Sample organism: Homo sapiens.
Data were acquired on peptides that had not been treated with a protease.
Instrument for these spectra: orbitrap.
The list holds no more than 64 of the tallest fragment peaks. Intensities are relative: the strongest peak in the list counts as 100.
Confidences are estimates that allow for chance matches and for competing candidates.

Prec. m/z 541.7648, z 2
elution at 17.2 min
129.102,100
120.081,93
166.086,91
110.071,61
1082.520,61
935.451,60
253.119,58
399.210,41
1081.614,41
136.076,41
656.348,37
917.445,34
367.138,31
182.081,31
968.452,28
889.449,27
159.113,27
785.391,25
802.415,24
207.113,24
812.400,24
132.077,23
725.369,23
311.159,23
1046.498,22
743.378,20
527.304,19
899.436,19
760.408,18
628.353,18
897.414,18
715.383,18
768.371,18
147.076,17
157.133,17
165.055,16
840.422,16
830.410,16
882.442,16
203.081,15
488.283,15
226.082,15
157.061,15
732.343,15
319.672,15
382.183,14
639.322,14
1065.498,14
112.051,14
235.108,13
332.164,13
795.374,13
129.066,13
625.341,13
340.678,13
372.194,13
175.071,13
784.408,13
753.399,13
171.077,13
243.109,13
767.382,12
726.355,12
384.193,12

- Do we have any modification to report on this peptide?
  No modifications to list.

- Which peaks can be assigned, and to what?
  120.081 imm. F, 166.086 y1, 226.082 b2-17, 235.108 y2-18, 243.109 b2, 253.119 y2, 319.672 b5-18^2+, 372.194 b6^2+, 382.183 b3-17, 399.210 b3, 527.304 b4, 628.353 a5, 639.322 b5-17, 656.348 b5, 715.383 a6, 725.369 b6-18, 726.355 b6-17, 743.378 b6, 802.415 a7, 812.400 b7-18, 830.410 b7, 840.422 y7, 889.449 a8, 899.436 b8-18, 917.445 b8, 1082.520 prec

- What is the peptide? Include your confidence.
  NQRKESSSF [very strong]